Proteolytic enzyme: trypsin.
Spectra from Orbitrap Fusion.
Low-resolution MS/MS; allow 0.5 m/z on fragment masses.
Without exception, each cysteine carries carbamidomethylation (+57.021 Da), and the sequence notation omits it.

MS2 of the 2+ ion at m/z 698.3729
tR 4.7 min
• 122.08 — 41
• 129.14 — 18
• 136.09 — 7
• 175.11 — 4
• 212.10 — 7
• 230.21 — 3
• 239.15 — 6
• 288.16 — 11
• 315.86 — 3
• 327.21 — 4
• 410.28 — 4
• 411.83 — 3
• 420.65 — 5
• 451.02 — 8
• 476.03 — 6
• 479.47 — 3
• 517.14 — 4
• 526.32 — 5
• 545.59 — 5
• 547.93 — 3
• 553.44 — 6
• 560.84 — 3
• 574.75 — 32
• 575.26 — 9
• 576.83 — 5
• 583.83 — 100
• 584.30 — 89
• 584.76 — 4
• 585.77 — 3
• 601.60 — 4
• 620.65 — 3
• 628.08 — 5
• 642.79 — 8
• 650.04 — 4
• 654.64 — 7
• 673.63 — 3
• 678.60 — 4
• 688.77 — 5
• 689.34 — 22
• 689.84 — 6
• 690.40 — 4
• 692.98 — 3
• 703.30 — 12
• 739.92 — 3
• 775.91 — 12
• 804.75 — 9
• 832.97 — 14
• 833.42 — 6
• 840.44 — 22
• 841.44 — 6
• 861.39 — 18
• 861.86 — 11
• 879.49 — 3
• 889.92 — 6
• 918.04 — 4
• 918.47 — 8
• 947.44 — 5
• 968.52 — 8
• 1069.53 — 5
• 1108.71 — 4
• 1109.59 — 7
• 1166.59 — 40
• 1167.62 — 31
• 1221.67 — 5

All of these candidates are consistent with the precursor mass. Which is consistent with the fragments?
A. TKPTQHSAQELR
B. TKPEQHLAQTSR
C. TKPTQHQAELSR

A, that is, TKPTQHSAQELR. Matches (b and y ions) = 15 for A, 9 for B and 13 for C.

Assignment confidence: 99%
What each peak is: y10++ (583.83); y10 (1166.59); y10-H2O++ (574.75); y10 13C (1167.62); y7 (840.44); prec-H2O++ (689.34); y6 (703.30); y2 (288.16); y8 (968.52); b2-H2O (212.10); b8-H2O (833.42); y7 13C (841.44); y9 (1069.53); b11 (1221.67); b4-H2O (410.28); y1 (175.11); b3 (327.21); b2 (230.21)